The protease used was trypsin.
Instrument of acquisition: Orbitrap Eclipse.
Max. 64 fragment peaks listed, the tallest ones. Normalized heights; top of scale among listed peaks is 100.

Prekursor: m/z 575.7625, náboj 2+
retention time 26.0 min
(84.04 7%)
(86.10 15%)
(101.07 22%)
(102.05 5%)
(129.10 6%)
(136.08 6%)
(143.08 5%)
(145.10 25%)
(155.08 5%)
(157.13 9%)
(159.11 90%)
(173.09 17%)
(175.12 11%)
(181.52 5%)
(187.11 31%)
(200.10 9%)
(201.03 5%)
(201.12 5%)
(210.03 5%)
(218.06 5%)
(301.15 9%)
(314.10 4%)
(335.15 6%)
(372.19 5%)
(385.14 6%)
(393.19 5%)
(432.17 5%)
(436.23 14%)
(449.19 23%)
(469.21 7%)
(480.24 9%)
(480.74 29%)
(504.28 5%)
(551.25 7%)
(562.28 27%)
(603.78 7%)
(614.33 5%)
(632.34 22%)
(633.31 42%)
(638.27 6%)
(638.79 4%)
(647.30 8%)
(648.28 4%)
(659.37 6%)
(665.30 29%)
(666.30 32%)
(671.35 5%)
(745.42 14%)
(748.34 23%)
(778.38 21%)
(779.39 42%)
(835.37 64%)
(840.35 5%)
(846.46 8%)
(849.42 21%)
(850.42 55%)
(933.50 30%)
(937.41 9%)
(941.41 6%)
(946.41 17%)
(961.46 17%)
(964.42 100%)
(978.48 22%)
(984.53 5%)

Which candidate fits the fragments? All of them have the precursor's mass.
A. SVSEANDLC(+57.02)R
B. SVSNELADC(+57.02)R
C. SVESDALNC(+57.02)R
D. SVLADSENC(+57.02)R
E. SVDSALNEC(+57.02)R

C, SVESDALNC(+57.02)R. Matched ions (b and y): 5 for A, 4 for B, 9 for C, 5 for D and 4 for E.

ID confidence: confident
Ions assigned: 84.04: immonium E-H2O, 86.10: immonium L/I, 102.05: immonium E, 159.11: a2, 175.12: y1, 187.11: b2, 335.15: y2, 432.17: y3-NH3, 449.19: y3, 562.28: y4, 633.31: y5, 748.34: y6, 835.37: y7, 946.41: y8-H2O, 964.42: y8
Probable second peptide in the scan: TAQAINDFNR, charge 2, m/z 575.29; its peaks: 173.09: b2, 301.15: b3, 372.19: b4, 436.23: y3, 551.25: y4, 665.30: y5, 778.38: y6, 849.42: y7